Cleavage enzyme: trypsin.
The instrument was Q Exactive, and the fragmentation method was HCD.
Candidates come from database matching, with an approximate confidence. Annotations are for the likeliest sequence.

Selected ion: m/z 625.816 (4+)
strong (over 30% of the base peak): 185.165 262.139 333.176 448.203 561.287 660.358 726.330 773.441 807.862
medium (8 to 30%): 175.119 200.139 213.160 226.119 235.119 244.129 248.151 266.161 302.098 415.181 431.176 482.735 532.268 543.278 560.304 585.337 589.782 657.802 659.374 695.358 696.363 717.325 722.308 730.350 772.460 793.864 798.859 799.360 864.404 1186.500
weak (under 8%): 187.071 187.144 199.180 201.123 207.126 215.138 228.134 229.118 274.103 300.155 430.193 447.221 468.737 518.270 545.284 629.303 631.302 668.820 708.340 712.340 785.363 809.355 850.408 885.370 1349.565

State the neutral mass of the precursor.
2499.235 Da, calculated as (m/z − 1.00728) × 4.

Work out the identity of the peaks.
262.139	y2 +DK
333.176	y3 +A
448.203	y4 +N[+0.9840]
561.287	y5 +L
660.358	y6 +V
773.441	y7 +I
266.161	b2 +HK
629.303	b5 +AEY
730.350	b6 +T
482.735	b8++ +PH
532.268	b9++ +V
589.782	b10++ +D
668.820	b12++ +TG
726.330	b13++ +D
807.862	b14++ +Y
864.404	b15++ +I
244.129	y2-H2O
430.193	y4-H2O
431.176	y4-NH3
543.278	y5-H2O
248.151	b2-H2O
712.340	b6-H2O
631.302	b11-H2O++
717.325	b13-H2O++
798.859	b14-H2O++
185.165	IV-CO internal
187.071	N[+0.9840]A internal
200.139	KA internal
201.123	LN[+0.9840]-CO internal
207.126	PH-CO internal
213.160	IV internal
229.118	LN[+0.9840] internal
235.119	PH internal
274.103	DTG internal
300.155	LN[+0.9840]A internal
302.098	N[+0.9840]AD internal
415.181	LN[+0.9840]AD internal
799.360	b14-H2O++ iso1

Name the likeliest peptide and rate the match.
HKAEYTPHVDTGDYIIVLN[+0.9840]ADK
Confidence in the match: 99%
Alternative assignments: none close

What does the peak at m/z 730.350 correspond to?
For m/z 730.350, the assignment is b6: the first 6 residues (HKAEYT), charge 1+.

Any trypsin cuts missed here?
1, after K2.

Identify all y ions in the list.
y2, y3, y4, y5, y6 and y7.

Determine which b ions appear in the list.
b2, b5, b6, b8, b9, b10, b12, b13, b14 and b15.